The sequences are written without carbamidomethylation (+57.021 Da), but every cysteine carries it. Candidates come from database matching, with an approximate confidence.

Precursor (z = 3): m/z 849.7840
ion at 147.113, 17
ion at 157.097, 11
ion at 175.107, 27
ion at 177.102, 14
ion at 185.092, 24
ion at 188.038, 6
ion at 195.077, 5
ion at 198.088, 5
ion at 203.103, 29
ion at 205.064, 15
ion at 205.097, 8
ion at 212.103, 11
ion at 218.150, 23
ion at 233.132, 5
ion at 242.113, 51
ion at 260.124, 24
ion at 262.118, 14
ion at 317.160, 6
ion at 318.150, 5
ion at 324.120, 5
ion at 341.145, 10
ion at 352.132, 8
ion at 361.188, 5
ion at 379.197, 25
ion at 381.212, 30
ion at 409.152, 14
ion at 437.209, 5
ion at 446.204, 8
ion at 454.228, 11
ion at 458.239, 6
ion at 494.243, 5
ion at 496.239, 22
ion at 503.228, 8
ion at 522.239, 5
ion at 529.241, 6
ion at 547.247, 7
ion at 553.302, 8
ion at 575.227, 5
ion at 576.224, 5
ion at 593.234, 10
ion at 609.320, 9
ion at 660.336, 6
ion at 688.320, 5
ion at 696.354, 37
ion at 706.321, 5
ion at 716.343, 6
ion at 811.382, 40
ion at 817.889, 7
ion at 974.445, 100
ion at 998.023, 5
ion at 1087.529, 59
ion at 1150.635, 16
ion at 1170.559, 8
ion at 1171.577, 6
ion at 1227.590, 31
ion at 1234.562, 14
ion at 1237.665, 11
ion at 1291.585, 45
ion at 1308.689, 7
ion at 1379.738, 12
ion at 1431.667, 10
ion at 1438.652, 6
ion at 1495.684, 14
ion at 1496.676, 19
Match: NPELVPQNYIAASPSQSVVQHLR
P(correct): 0.90
Chemical formula: C112H179N33O35
Explained intensity: 11%
Protein: von Willebrand factor A domain-containing protein 8 (Vwa8, A0A0G2K3W1)
Species: Rattus norvegicus
What each peak is:
ion at 147.113, 17 (none)
ion at 157.097, 11 (none)
ion at 175.107, 27 (none)
ion at 177.102, 14 (none)
ion at 185.092, 24 (none)
ion at 188.038, 6 (none)
ion at 195.077, 5 (b2-NH3)
ion at 198.088, 5 (none)
ion at 203.103, 29 (none)
ion at 205.064, 15 (none)
ion at 205.097, 8 (none)
ion at 212.103, 11 (b2)
ion at 218.150, 23 (none)
ion at 233.132, 5 (none)
ion at 242.113, 51 (none)
ion at 260.124, 24 (none)
ion at 262.118, 14 (none)
ion at 317.160, 6 (none)
ion at 318.150, 5 (none)
ion at 324.120, 5 (b3-NH3)
ion at 341.145, 10 (b3)
ion at 352.132, 8 (none)
ion at 361.188, 5 (none)
ion at 379.197, 25 (none)
ion at 381.212, 30 (none)
ion at 409.152, 14 (none)
ion at 437.209, 5 (b4-NH3)
ion at 446.204, 8 (none)
ion at 454.228, 11 (b4)
ion at 458.239, 6 (none)
ion at 494.243, 5 (none)
ion at 496.239, 22 (none)
ion at 503.228, 8 (none)
ion at 522.239, 5 (none)
ion at 529.241, 6 (none)
ion at 547.247, 7 (none)
ion at 553.302, 8 (b5)
ion at 575.227, 5 (none)
ion at 576.224, 5 (none)
ion at 593.234, 10 (none)
ion at 609.320, 9 (none)
ion at 660.336, 6 (none)
ion at 688.320, 5 (none)
ion at 696.354, 37 (none)
ion at 706.321, 5 (none)
ion at 716.343, 6 (none)
ion at 811.382, 40 (none)
ion at 817.889, 7 (none)
ion at 974.445, 100 (none)
ion at 998.023, 5 (y18(2+))
ion at 1087.529, 59 (none)
ion at 1150.635, 16 (y10)
ion at 1170.559, 8 (none)
ion at 1171.577, 6 (none)
ion at 1227.590, 31 (none)
ion at 1234.562, 14 (none)
ion at 1237.665, 11 (y11)
ion at 1291.585, 45 (none)
ion at 1308.689, 7 (y12)
ion at 1379.738, 12 (y13)
ion at 1431.667, 10 (none)
ion at 1438.652, 6 (none)
ion at 1495.684, 14 (none)
ion at 1496.676, 19 (none)
Probably mixed in: TTGFGM(+15.99)IYDSLDYAK [z=2] - y1 147.113, b2 203.103, y2 218.150, b3 260.124, y3 381.212, y4 496.239, y5 609.320, y6 696.354, y7 811.382, y8 974.445, y9 1087.529, y10 1234.562, y11 1291.585, y12 1438.652, y13 1495.684

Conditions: The sample was prepared from Rattus norvegicus. The sample: strain: Sprague-Dawley; material: liver; treatment: disulfiram; dose: 100 mg/kg body weight; medium: standard diet; time: 12 weeks. Enzymatic digestion was performed using trypsin. Setup: Q Exactive, HCD.